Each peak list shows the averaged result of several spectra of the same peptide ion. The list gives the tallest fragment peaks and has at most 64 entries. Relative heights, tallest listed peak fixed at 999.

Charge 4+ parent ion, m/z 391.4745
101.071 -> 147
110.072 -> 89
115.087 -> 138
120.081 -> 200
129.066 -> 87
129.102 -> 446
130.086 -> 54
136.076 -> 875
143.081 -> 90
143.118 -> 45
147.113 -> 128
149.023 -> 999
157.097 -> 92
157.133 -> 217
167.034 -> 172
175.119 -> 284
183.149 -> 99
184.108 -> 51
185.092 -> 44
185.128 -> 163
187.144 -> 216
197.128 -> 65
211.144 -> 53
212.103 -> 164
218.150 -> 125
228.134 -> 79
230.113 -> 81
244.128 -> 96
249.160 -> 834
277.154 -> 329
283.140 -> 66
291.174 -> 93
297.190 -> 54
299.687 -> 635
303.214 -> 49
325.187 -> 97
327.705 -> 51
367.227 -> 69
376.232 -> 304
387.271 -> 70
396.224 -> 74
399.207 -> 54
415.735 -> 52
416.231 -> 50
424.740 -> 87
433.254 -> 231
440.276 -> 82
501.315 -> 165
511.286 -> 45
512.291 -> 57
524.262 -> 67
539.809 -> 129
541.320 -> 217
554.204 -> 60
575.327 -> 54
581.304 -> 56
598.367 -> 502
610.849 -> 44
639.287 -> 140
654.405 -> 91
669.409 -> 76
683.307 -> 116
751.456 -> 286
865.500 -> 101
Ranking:
1) GATLAAGGVNPLTHKR - 99%
Protein: Glutaminase 1 (glsA1, P77454) | Order taken from the database: G1-A2, G7-V9
Fragment ions: {"101.071": "a_2", "110.072": "imm H", "129.066": "b_2", "175.119": "y_1", "212.103": "b_3-H2O", "230.113": "b_3", "303.214": "y_2", "325.187": "b_4-H2O", "327.705": "y_5++", "367.227": "y_6-H2O++", "376.232": "y_6++", "396.224": "b_5-H2O", "424.740": "y_7-NH3++", "433.254": "y_7++", "440.276": "y_3", "539.809": "y_10++", "541.320": "y_4", "575.327": "y_11++", "581.304": "b_8-H2O", "610.849": "y_12++", "654.405": "y_5", "751.456": "y_6", "865.500": "y_7"}

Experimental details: The sample was sourced from Escherichia coli. How were the ions fragmented? By HCD.